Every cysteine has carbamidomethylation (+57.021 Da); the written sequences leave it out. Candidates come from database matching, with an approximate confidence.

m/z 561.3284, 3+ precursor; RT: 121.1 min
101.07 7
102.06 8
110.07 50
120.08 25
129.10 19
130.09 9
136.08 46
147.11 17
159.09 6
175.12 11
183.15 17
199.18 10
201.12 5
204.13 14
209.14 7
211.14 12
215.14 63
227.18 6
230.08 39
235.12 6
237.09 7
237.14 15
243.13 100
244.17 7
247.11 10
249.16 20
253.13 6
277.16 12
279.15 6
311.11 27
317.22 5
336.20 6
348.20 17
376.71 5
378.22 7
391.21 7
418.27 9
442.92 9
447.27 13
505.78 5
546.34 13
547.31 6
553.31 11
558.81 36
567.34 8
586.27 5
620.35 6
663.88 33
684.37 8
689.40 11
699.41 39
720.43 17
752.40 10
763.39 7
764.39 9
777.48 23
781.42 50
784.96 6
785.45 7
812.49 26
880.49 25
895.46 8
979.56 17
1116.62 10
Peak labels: Imm-E at 102.06; Imm-H at 110.07; y_1-18 at 129.10; y_1-17 at 130.09; y_1 at 147.11; int IP-28 at 183.15; y_4-17^2 at 201.12; y_2 at 204.13; int HV-28 at 209.14; int IP at 211.14; a_2 at 215.14; int PH at 235.12; int HV at 237.14; b_2 at 243.13; y_3 at 317.22; int HVV at 336.20; int PIH at 348.20; y_7^2 at 391.21; y_4 at 418.27; y_12^3 at 442.92; int PIHV at 447.27; int PIHVV at 546.34; y_5 at 547.31; y_10^2 at 558.81; y_12^2 at 663.88; y_6 at 684.37; y_13^2 at 720.43; y_7 at 781.42; y_8 at 880.49; y_9 at 979.56; y_10 at 1116.62
Candidate sequences:
  IEIPIHVVPHETIGK	near certain
Modifications: none
Molecular formula: C78H128N20O21
Calculated monoisotopic mass: 1680.9563 Da
Backbone bonds with an ion: 12 of 14
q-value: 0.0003
From protein: BRCA1/BRCA2-containing complex subunit 3 (BRCC3, A0A8V0YYR2)
Species: Gallus gallus

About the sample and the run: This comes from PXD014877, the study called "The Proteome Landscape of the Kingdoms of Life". A survey of the proteomes of about 100 taxonomically diverse organisms from all kingdoms of life (bacteria, archaea, protists, fungi, plants, animals), measured with one standardized workflow using a microstructured chromatography column. Eukaryotic digests were split into 8 high-pH reversed-phase fractions, while prokaryotes were measured as single runs. The data are used to compare proteome composition across species and to train peptide property prediction. Sample details: organism: Gallus gallus; fraction: high-pH fraction 7. Proteolytic enzyme: trypsin. Note that the data were acquired on Q Exactive with HCD fragmentation.